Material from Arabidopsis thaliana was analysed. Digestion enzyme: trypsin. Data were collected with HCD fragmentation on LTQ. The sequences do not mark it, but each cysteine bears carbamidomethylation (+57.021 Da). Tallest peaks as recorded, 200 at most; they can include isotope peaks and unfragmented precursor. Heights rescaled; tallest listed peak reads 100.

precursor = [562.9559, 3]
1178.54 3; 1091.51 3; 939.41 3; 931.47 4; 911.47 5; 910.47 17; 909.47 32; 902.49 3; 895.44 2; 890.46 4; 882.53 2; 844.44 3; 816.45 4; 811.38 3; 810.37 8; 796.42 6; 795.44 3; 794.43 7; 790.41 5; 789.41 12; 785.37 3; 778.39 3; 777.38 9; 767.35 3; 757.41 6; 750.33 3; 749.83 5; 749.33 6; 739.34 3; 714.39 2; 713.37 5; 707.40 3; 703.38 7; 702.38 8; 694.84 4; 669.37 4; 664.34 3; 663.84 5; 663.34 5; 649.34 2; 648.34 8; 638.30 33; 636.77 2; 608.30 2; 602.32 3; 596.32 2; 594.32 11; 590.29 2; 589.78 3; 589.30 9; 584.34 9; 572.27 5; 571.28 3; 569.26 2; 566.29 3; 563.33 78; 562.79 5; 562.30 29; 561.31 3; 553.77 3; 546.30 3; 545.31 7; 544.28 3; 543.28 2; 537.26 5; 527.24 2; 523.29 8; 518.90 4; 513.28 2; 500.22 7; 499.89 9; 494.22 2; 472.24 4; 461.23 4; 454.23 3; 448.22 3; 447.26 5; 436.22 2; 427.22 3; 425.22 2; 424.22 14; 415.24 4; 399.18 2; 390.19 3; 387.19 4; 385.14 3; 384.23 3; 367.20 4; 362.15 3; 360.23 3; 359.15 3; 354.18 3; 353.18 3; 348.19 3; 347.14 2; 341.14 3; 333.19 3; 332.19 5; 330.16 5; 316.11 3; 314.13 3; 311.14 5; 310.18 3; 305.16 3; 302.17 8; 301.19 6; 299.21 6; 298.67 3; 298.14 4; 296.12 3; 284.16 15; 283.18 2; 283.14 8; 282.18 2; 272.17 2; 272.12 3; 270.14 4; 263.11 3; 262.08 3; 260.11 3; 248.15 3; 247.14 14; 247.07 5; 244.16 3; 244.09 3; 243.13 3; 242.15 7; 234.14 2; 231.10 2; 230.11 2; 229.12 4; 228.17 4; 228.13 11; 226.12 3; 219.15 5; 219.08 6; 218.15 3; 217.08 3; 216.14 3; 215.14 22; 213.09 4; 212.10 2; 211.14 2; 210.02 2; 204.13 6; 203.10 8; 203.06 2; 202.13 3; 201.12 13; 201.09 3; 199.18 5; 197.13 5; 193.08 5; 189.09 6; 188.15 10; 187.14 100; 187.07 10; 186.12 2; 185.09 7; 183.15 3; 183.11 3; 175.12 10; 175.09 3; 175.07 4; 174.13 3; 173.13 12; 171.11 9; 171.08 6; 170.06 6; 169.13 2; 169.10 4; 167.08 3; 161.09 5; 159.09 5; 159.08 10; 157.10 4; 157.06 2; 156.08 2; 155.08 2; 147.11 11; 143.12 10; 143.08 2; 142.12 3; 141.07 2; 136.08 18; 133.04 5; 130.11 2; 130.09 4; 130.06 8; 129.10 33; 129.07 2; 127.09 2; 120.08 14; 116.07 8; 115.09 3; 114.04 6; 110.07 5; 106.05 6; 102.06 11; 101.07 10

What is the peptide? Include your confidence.
IGATEPSELSIQENAK
Match probability: 0.99

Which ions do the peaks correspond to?
mz,ion
147.11,y1
218.15,y2
332.19,y3
461.23,y4
589.30,y5
702.38,y6
789.41,y7
902.49,y8
171.11,b2
242.15,b3
472.24,b5
785.37,b8
129.10,y1-H2O
130.09,y1-NH3
201.12,y2-NH3
571.28,y5-H2O
572.27,y5-NH3
454.23,b5-H2O
767.35,b8-H2O
143.12,a2
101.07,imm(Q)
102.06,imm(E)
130.11,y1-H2O isotope
202.13,y2-NH3 isotope
703.38,y6 isotope
790.41,y7 isotope

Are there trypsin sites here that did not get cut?
No.

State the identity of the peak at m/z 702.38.
Ion y6 is the peak at m/z 702.38: the last 6 residues (IQENAK), charge 1+.

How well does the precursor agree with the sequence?
Referenced to the computed m/z of 562.9563, the error is -0.8 ppm.